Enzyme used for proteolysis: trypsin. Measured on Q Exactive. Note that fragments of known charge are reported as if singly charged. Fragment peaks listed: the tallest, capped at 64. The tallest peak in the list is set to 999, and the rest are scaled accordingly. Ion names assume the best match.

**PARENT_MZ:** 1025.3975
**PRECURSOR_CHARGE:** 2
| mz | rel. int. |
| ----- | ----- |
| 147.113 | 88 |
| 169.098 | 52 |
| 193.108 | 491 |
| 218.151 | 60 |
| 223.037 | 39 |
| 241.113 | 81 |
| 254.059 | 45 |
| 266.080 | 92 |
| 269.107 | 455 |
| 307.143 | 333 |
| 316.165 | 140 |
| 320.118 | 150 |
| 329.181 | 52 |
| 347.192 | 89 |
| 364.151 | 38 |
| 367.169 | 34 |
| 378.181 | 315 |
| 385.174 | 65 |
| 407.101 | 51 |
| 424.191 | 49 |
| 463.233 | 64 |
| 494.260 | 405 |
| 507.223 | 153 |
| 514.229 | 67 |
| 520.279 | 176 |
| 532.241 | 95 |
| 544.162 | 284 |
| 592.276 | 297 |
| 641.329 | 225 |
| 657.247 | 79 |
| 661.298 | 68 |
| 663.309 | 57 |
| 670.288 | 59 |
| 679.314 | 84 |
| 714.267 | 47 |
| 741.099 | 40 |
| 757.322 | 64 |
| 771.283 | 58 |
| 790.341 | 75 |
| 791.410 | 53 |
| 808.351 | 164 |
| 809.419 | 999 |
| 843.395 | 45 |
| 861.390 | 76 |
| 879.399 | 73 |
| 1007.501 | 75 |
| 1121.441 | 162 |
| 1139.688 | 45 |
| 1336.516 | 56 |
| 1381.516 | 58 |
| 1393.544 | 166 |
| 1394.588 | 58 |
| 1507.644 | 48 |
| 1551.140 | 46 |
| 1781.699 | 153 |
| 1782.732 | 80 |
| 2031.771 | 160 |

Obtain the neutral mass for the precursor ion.
The expression (m/z − 1.00728) × 2 evaluates to 2048.780 Da.

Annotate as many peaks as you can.
y1+ (147.113) | y2+ (307.143) | y3+ (378.181) | y4+ (507.223) | y5+ (670.288) | y6+ (757.322) | y9+ (1121.441) | y12+ (1336.516) | y13+ (1393.544) | y16+ (1781.699) | b2+ (269.107) | b4+ (544.162) | b5+ (657.247) | b6+ (714.267) | b7+ (771.283) | a2+ (241.113) | internal-YEA (364.151)

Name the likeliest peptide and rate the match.
HMC(+57.02)DLGGGTGC(+57.02)FSYEAC(+57.02)K
Assignment confidence: 99%

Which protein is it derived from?
Acetylserotonin O-methyltransferase (NEMVEDRAFT_v1g191334, A7SMH0), residues 185 to 202.